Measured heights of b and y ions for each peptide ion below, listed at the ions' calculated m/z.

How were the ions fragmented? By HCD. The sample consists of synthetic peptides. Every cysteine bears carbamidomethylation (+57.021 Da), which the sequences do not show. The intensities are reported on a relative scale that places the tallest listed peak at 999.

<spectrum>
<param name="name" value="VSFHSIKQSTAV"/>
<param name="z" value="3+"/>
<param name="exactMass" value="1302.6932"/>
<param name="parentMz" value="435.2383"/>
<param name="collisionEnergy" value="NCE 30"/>
<mz_values>118.086 187.108 189.123 236.121 400.227 464.256 471.235 485.769 505.262 507.772 558.267 593.814 602.820 633.357 671.351 746.441 799.446 833.473 927.505 970.532 1014.537</mz_values>
<intensity_values>999 208 375 19 35 88 186 365 45 62 322 78 194 111 256 47 85 186 66 67 19</intensity_values>
<ann>"y(1)" "b(2)" "y(2)" "b(4)^2+" "b(7)^2+" "b(8)^2+" "b(4)" "y(9)^2+" "y(5)" "b(9)^2+" "b(5)" "b(11)^2+" "y(11)^2+" "y(6)" "b(6)" "y(7)" "b(7)" "y(8)" "b(8)" "y(9)" "b(9)"</ann>
</spectrum>

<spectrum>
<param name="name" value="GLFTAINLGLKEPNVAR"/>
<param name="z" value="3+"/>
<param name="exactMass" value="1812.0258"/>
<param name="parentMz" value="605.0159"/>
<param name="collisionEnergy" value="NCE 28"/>
<mz_values>171.113 175.119 246.156 278.664 318.181 407.233 419.229 490.266 492.285 548.827 556.320 605.849 662.391 685.363 697.909 748.433 813.458 821.967 830.477 926.542 983.563 1096.647 1210.690</mz_values>
<intensity_values>151 45 14 9 76 34 51 14 38 80 219 304 452 147 834 999 294 771 36 26 148 10 34</intensity_values>
<ann>"b(2)" "y(1)" "y(2)" "y(5)^2+" "b(3)" "y(7)^2+" "b(4)" "b(5)" "y(9)^2+" "y(10)^2+" "y(5)" "y(11)^2+" "y(12)^2+" "y(6)" "y(13)^2+" "y(14)^2+" "y(7)" "y(15)^2+" "b(8)" "y(8)" "y(9)" "y(10)" "y(11)"</ann>
</spectrum>

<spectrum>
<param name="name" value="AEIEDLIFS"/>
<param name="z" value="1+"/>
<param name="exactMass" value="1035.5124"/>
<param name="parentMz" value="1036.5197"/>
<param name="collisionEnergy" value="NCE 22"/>
<mz_values>201.087 253.118 314.171 443.214 479.286 558.241 594.313 671.325 723.356 784.409 836.440 931.477</mz_values>
<intensity_values>10 14 33 37 14 183 19 998 24 999 13 365</intensity_values>
<ann>"b(2)" "y(2)" "b(3)" "b(4)" "y(4)" "b(5)" "y(5)" "b(6)" "y(6)" "b(7)" "y(7)" "b(8)"</ann>
</spectrum>

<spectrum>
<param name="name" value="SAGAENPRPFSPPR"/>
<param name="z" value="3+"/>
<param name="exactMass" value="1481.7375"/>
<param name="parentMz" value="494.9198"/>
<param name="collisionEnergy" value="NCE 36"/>
<mz_values>159.076 175.119 216.098 272.172 350.692 369.224 428.743 456.257 477.269 534.291 598.812 603.325 634.331 654.820 662.841 698.360 700.378</mz_values>
<intensity_values>184 88 111 11 12 79 8 30 190 211 198 11 138 29 999 95 266</intensity_values>
<ann>"b(2)" "y(1)" "b(3)" "y(2)" "y(6)^2+" "y(3)" "y(7)^2+" "y(4)" "y(8)^2+" "y(9)^2+" "y(10)^2+" "y(5)" "y(11)^2+" "b(13)^2+" "y(12)^2+" "y(13)^2+" "y(6)"</ann>
</spectrum>

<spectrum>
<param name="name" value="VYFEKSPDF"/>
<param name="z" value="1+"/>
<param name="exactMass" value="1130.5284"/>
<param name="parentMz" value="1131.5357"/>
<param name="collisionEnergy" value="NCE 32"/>
<mz_values>263.139 281.113 378.166 410.207 465.198 539.250 593.293 667.345 754.377 869.404</mz_values>
<intensity_values>648 41 274 410 140 269 201 104 999 56</intensity_values>
<ann>"b(2)" "y(2)" "y(3)" "b(3)" "y(4)" "b(4)" "y(5)" "b(5)" "b(6)" "y(7)"</ann>
</spectrum>